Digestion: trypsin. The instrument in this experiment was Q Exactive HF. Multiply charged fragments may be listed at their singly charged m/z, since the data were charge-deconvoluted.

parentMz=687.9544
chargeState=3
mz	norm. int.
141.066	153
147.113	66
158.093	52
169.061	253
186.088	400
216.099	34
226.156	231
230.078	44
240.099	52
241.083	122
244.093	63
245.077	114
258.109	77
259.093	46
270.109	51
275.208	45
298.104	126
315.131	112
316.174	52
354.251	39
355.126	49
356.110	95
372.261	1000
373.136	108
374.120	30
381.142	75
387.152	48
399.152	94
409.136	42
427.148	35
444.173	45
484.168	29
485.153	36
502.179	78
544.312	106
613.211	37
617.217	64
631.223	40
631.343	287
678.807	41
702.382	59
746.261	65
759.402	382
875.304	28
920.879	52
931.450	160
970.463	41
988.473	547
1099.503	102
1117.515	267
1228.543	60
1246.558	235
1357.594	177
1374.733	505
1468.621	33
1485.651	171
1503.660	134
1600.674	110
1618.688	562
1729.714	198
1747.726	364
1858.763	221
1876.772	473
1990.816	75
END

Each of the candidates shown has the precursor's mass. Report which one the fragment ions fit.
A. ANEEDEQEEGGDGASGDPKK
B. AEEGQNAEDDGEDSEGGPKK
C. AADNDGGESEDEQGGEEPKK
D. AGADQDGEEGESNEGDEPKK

Which one? A, ANEEDEQEEGGDGASGDPKK. Totals of matched b and y ions: 20 for A, 6 for B, 5 for C and 6 for D.

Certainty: very high, 99%
Labelled peaks:
147.113 y1
275.208 y2
372.261 y3
544.312 y5
631.343 y6
316.174 y6²⁺
702.382 y7
759.402 y8
931.450 y10
988.473 y11
1117.515 y12
1246.558 y13
1503.660 y15
1618.688 y16
1747.726 y17
1876.772 y18
1990.816 y19
186.088 b2
315.131 b3
444.173 b4
354.251 y3-H2O
970.463 y11-H2O
1099.503 y12-H2O
1228.543 y13-H2O
1357.594 y14-NH3
678.807 y14-H2O²⁺
1485.651 y15-H2O
1600.674 y16-H2O
1729.714 y17-H2O
1858.763 y18-H2O
169.061 b2-NH3
298.104 b3-NH3
427.148 b4-NH3
158.093 a2
216.099 internal-GAS
226.156 internal-PK
230.078 internal-GGD
240.099 internal-EQ-H2O
241.083 internal-EE-H2O
244.093 internal-NE
245.077 internal-ED
258.109 internal-EQ
259.093 internal-EE
270.109 internal-GDP
355.126 internal-NEE-H2O
356.110 internal-EED-H2O
373.136 internal-NEE
374.120 internal-EED
387.152 internal-EQE
502.179 internal-EDEQ